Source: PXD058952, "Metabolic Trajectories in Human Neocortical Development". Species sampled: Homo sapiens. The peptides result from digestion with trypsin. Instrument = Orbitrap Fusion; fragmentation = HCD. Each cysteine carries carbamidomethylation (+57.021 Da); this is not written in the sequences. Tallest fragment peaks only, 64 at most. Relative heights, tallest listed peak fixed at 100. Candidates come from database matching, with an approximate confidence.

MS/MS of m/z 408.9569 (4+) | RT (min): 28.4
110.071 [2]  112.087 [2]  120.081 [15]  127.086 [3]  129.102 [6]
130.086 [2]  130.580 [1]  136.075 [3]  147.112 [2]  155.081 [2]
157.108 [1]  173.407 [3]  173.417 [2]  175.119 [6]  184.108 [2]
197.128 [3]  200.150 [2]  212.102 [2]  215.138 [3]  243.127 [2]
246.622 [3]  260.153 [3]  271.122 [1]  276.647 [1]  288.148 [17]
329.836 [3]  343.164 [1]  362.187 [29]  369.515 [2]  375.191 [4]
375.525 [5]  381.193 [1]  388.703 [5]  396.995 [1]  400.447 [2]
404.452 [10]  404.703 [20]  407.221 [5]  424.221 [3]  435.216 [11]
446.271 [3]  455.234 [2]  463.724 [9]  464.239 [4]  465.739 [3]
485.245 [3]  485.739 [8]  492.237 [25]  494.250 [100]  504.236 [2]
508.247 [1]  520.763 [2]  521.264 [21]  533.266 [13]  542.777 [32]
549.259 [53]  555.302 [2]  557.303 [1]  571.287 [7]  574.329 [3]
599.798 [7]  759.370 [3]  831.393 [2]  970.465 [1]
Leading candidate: RMFGGPGT[Dehydrated]ASRPSSSR
Match confidence: 0.90
PTMs: dehydration on T8
Error: +2.1 ppm
Organism: Homo sapiens
Precursor neutral mass: 1631.798 Da
Residues whose order the peaks leave open: R1-M2, S10-R11, P12-S15
Peaks accounted for:
- imm. R-NH3, 112.087
- imm. F, 120.081
- int. GP-CO, 127.086
- int. GP, 155.081
- y1-H2O, 157.108
- y1, 175.119
- int. GGP, 212.102
- b4(2+), 246.622
- a2, 260.153
- b2-NH3, 271.122
- b2, 288.148
- y10(3+), 329.836
- b7-H2O(2+), 343.164
- y11(3+), 362.187
- y12(3+), 381.193
- y7(2+), 388.703
- precursor-H2O(4+), 404.452
- precursor-NH3(4+), 404.703
- a3, 407.221
- y8(2+), 424.221
- b3, 435.216
- a4, 464.239
- y9(2+), 465.739
- y10-H2O(2+), 485.245
- y10-NH3(2+), 485.739
- b4, 492.237
- y10(2+), 494.250
- a5, 521.264
- y5, 533.266
- y11(2+), 542.777
- b5, 549.259
- y12(2+), 571.287
- y13(2+), 599.798
- y7-NH3, 759.370
- y10-NH3, 970.465